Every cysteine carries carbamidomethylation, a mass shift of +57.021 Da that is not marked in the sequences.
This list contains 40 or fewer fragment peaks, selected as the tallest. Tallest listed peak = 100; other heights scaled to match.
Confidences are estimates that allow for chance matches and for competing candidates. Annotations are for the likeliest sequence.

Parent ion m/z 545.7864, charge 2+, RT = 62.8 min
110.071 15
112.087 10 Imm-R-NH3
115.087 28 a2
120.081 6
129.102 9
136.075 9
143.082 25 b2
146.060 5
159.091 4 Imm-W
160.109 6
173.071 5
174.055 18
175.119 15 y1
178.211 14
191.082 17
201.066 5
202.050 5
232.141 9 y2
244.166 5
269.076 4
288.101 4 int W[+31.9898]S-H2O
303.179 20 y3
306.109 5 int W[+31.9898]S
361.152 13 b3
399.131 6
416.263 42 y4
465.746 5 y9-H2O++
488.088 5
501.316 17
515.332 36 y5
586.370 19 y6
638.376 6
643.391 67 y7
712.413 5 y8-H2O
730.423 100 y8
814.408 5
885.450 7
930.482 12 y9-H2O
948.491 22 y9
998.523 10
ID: AAW[+31.9898]SGAVLAGR
Confidence: fairly confident
Other contenders: none found
Chemical formula: C47H75N15O15
Calculated mass: 1089.5567 Da
Backbone bonds with an ion: 9 of 10
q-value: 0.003
Observed mass: 1089.558 Da
Order not shown by the fragments: none

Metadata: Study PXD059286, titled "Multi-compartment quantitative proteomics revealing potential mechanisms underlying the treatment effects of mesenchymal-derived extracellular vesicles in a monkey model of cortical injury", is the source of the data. The sample was sourced from Macaca mulatta. Recorded for this sample: material: depleted plasma; health: cortical injury of primary motor cortex; time: 14 days after injury (before second infusion). Digestion protease: trypsin. Acquired on Orbitrap Fusion Lumos with HCD.